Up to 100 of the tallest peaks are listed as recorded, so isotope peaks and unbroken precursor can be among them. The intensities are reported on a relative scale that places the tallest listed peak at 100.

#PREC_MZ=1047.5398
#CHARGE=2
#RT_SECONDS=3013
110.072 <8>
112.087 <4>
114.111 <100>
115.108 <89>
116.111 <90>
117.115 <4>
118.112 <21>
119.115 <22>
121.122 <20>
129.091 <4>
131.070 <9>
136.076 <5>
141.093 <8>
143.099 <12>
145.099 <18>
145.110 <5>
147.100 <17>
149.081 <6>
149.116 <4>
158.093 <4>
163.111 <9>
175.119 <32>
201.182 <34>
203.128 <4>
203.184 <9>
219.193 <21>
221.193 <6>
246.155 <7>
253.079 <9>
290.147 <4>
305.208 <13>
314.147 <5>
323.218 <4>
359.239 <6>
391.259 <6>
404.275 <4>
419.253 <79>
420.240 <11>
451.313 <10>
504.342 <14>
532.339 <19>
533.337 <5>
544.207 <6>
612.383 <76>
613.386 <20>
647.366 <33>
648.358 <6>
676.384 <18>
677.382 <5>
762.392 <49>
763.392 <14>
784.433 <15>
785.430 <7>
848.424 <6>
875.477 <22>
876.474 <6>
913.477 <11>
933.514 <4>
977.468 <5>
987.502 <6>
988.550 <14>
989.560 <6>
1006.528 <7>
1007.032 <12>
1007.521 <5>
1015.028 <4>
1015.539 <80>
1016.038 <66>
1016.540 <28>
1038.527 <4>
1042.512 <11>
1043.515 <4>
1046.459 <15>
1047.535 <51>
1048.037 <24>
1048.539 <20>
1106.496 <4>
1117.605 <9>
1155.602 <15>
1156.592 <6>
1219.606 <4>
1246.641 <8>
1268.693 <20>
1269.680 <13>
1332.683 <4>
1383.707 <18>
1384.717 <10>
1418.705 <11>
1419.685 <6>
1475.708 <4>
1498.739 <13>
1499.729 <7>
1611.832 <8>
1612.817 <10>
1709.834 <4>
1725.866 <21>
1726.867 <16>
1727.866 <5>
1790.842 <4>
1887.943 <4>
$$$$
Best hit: [iTRAQ8plex]-NIDDIIEEGDGIM[Oxidation]IAR
Match probability: 99%
Calculated mass: 2093.0617 Da; Precursor error: +1.6 ppm; Matched intensity: 74%; Bonds covered: 13 of 15; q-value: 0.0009; Stretches of unproven order: G9-D10, I12-M13
Explained peaks:
  175.119 y1
  246.155 y2
  359.239 y3
  676.384 y6
  848.424 y8
  977.468 y9
  1106.496 y10
  1219.606 y11
  1332.683 y12
  419.253 b1
  532.339 b2
  647.366 b3
  762.392 b4
  875.477 b5
  988.550 b6
  1117.605 b7
  1246.641 b8
  1418.705 b10
  1475.708 b11
  158.093 y1-NH3
  612.383 y6-CH4SO
  784.433 y8-CH4SO
  913.477 y9-CH4SO
  1042.512 y10-CH4SO
  1155.602 y11-CH4SO
  1383.707 y13-CH4SO
  1498.739 y14-CH4SO
  391.259 a1
  504.342 a2
  1015.539 prec-CH4SO²⁺
  1038.527 prec-H2O²⁺
  1047.535 prec²⁺
  112.087 imm(R-NH3)
  114.111 reporter ion
  115.108 reporter ion
  116.111 reporter ion
  117.115 reporter ion
  118.112 reporter ion
  119.115 reporter ion
  121.122 reporter ion
  613.386 y6-CH4SO M+1
  677.382 y6 M+1
  763.392 b4 M+1
  785.430 y8-CH4SO M+1
  876.474 b5 M+1
  989.560 b6 M+1
  1016.038 prec-CH4SO²⁺ M+1
  1016.540 prec-CH4SO²⁺ M+2
  1043.515 y10-CH4SO M+1
  1048.037 prec²⁺ M+1
  1048.539 prec²⁺ M+2
  1384.717 y13-CH4SO M+1

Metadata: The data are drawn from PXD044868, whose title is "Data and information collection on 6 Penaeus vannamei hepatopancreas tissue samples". This one is from Penaeus vannamei. Sample details: material: hepatopancreas; treatment: white spot syndrome virus infection; time: 12 h post infection. Proteins were proteolysed with trypsin. Data acquired on Q Exactive HF.